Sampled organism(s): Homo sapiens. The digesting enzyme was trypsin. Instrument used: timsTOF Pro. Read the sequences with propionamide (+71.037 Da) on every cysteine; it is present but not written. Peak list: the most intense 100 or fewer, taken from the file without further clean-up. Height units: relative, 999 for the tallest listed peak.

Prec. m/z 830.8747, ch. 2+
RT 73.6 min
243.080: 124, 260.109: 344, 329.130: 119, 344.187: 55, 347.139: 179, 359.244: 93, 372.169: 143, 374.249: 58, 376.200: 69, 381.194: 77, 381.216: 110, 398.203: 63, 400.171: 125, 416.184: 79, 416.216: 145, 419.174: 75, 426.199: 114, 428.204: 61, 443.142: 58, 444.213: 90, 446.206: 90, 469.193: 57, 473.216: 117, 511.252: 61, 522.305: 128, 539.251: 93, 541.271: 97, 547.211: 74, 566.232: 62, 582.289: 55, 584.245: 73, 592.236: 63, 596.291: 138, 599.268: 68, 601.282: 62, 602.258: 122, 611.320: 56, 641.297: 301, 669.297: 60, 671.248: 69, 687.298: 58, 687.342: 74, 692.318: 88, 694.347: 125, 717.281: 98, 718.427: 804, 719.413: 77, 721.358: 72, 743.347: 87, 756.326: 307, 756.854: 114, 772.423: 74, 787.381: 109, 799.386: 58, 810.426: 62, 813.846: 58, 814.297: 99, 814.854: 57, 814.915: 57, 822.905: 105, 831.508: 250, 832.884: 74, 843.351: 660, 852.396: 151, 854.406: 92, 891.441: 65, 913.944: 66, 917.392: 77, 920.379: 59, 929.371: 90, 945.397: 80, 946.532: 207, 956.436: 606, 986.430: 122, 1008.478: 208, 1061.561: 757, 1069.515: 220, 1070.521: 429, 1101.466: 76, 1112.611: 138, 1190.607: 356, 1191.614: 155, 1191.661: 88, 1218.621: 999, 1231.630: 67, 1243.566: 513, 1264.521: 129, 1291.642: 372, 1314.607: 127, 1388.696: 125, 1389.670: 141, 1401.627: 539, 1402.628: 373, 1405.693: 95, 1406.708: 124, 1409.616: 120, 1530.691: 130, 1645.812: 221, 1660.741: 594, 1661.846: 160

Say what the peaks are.
y3 = 381.216; y5 = 641.297; y6 = 756.326; y7 = 843.351; y8 = 956.436; y9 = 1069.515; y10 = 1243.566; y11 = 1314.607; y12 = 1401.627; b2 = 260.109; b3 = 347.139; y12-18^2 = 692.318; y13-17^2 = 756.854; b2-17 = 243.080; b3-18 = 329.130; b4-18 = 400.171; b6-18 = 687.298; precursor = 1660.741; int SACL = 446.206; y12+i = 1402.628

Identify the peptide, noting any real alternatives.
#1 MQSACLLSDMESFK | very high, 99%